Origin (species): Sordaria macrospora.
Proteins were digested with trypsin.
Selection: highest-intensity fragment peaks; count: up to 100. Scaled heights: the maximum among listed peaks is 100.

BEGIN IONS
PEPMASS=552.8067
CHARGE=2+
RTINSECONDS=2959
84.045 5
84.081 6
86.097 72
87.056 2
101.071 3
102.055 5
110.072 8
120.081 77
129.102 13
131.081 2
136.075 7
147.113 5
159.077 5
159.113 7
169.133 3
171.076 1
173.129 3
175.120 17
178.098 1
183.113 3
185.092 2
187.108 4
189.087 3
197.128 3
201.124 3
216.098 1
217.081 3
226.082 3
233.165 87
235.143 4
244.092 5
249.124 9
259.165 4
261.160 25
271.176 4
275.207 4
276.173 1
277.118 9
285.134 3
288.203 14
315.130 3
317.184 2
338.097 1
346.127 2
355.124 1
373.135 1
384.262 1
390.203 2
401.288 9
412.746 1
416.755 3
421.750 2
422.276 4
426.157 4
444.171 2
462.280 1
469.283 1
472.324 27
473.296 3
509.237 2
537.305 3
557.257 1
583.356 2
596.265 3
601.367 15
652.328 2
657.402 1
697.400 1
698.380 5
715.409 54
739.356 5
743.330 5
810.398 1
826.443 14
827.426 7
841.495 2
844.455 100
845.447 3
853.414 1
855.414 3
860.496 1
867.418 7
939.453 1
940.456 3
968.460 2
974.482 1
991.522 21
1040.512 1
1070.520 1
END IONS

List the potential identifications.
  LFENEAILR (confident)

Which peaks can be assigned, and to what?
immonium E-18 = 84.045, immonium L/I = 86.097, immonium N = 87.056, immonium E = 102.055, immonium F = 120.081, y(1) = 175.120, internal-EN-28 = 216.098, internal-EN-18 = 226.082, a(2) = 233.165, internal-EN = 244.092, internal-FE-28 = 249.124, b(2) = 261.160, y(2)-17 = 271.176, internal-FE = 277.118, y(2) = 288.203, internal-NEA = 315.130, internal-ENE-18 = 355.124, internal-ENE = 373.135, y(3)-17 = 384.262, b(3) = 390.203, y(3) = 401.288, internal-ENEA = 444.171, y(4) = 472.324, y(5)-18 = 583.356, y(5) = 601.367, y(6)-18 = 697.400, y(6)-17 = 698.380, y(6) = 715.409, y(7)-18 = 826.443, y(7)-17 = 827.426, y(7) = 844.455, y(8) = 991.522
Further peaks fit a co-eluting peptide: VSEEIHFPVVTTGASDDFKK [z=4] - y(1) = 147.113, b(2) = 187.108, y(2) = 275.207, y(3) = 422.276, y(4) = 537.305, y(5) = 652.328, y(7) = 810.398, y(8) = 867.418, b(8) = 939.453